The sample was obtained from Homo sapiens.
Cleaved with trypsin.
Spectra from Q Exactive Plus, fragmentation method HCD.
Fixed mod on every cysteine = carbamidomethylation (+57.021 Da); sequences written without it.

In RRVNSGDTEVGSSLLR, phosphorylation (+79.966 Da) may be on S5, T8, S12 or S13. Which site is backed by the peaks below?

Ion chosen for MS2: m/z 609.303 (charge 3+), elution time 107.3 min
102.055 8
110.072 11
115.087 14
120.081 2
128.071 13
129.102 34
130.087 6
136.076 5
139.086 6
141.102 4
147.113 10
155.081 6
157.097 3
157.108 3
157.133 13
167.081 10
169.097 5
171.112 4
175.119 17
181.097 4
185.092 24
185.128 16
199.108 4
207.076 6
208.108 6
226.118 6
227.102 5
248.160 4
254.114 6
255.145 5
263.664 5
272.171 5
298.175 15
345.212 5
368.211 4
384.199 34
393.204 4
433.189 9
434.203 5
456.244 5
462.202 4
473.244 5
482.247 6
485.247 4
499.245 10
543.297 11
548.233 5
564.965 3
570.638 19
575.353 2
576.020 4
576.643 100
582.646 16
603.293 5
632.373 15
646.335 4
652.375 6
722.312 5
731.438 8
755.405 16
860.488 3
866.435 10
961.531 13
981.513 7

The modification lies on S5, hence RRVNS[Phospho]GDTEVGSSLLR. S5, not T8, is consistent with b7++ at 433.189 and y9 at 961.531. Localization to S5 is in line with b7++ at 433.189, y6 at 632.373 and y9 at 961.531; localization to S12 is not. Putting the modification on S5 matches b7++ at 433.189, y6 at 632.373 and y9 at 961.531; putting it on S13 does not.

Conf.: 0.99
Fragment assignments: 175.12 = y1, 575.35 = y5, 632.37 = y6, 731.44 = y7, 860.49 = y8, 961.53 = y9, 157.11 = b2++, 263.66 = b4++, 433.19 = b7++, 548.23 = b9++, 298.18 = b5-H3PO4++, 652.38 = b6-H3PO4, 384.20 = b7-H3PO4++, 499.25 = b9-H3PO4++, 576.64 = precursor-H3PO4+++, 603.29 = precursor-H2O+++, 102.06 = imm. E